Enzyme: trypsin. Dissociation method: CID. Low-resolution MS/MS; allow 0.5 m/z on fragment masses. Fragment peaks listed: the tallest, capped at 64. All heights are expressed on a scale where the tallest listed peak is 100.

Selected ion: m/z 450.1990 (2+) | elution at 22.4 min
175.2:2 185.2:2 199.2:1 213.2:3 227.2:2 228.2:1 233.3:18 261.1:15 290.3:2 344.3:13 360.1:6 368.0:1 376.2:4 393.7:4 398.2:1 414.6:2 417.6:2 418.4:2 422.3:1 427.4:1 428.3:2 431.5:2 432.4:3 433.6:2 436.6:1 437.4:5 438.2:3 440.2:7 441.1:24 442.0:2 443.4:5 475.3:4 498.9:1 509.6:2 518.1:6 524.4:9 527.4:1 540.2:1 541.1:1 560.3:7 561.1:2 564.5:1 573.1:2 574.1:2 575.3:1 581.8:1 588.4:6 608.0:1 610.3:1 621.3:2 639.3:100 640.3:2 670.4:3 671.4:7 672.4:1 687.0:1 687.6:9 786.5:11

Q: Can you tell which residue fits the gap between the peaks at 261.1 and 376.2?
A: Observed 115.1, residue mass 115.0, matched to aspartate (D).

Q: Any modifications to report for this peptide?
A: Yes, this peptide carries oxidation on M5.

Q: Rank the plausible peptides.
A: IFDSM[Oxidation]DR, 0.99

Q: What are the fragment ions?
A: a2 at 233.3 | b2 at 261.1 | b3 at 376.2 | y6++ at 393.7 | y3 at 437.4 | precursor-H2O++ at 441.1 | y4 at 524.4 | y5 at 639.3 | y5 isotope at 640.3 | y6 at 786.5

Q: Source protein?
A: Isocitrate dehydrogenase [NAD] subunit, mitochondrial (A0A8W8HLL3), residues 85 to 91; the same sequence is also encoded elsewhere (other genes: 4).

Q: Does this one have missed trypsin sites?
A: The peptide contains none.

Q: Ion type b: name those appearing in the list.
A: b2 and b3.

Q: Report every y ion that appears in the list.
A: y3, y4, y5 and y6.